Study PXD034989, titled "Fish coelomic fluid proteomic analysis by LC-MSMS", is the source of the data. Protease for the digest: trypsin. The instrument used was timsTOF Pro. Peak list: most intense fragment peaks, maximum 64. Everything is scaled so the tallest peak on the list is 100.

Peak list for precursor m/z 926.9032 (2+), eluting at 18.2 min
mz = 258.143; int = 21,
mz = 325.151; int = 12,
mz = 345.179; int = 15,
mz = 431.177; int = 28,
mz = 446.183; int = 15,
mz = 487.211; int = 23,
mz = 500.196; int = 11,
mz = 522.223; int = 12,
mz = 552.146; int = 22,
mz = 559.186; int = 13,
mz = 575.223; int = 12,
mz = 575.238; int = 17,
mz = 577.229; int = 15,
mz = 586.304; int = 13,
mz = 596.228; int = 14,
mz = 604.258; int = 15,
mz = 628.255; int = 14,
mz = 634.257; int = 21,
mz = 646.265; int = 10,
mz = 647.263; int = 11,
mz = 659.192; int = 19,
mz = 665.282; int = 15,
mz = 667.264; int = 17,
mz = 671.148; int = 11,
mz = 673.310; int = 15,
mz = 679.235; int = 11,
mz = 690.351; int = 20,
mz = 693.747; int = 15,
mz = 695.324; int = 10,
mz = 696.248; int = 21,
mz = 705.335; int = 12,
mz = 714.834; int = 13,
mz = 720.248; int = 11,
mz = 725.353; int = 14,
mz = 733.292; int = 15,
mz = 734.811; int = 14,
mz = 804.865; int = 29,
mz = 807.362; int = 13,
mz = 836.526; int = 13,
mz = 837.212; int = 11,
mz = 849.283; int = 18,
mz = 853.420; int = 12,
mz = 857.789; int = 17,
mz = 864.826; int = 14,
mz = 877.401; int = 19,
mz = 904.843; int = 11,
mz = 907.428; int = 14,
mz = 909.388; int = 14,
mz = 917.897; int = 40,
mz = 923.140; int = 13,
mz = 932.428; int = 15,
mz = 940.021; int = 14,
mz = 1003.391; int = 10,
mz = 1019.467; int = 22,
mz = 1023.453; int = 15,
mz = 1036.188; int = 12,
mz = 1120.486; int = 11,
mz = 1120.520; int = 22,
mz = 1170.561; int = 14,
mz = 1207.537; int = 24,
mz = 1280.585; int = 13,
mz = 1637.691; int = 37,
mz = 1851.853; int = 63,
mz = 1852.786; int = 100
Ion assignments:
* 258.143 = y2-H2O
* 431.177 = internal-TEEA
* 446.183 = b4
* 575.238 = b5
* 628.255 = b6-H2O
* 646.265 = b6
* 695.324 = y13-H2O++
* 733.292 = b7
* 917.897 = p-H2O++
* 932.428 = y8
* 1019.467 = y9
* 1120.520 = y10
* 1207.537 = y11
* 1637.691 = y15
* 1852.786 = p
Best candidate: NTTEEASTSLNDQGEEK
Posterior probability: 0.90
Runners-up: none
Molecular formula: C72H117N21O36
Theoretical neutral mass: 1851.7970 Da
Share of listed intensity explained: 34%
Backbone bonds with an ion: 7 of 16
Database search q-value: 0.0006
Measured neutral mass: 1851.792 Da
Order taken from the database: N1-T2, T3-E4, L10-K17